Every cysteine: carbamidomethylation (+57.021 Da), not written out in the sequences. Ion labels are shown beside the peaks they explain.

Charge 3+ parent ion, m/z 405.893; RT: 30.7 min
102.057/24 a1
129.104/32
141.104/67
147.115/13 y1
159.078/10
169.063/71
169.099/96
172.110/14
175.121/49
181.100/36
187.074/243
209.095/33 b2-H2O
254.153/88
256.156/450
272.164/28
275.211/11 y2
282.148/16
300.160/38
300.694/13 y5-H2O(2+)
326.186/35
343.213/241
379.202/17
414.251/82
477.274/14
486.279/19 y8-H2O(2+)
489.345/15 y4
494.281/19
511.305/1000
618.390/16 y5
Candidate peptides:
#1 EPEEIETIKK, 0.90
Formula: C53H90N12O20 | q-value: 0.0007 | Taxon: Carnobacterium maltaromaticum | Observed mass: 1214.657 Da

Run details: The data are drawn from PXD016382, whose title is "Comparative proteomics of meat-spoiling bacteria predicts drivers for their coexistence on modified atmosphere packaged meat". Recorded for this sample: material: bacterial cells; medium: meat simulation medium; time: exponential growth phase. Digestion: trypsin. Fragmentation by HCD; spectra measured on Q Exactive HF-X.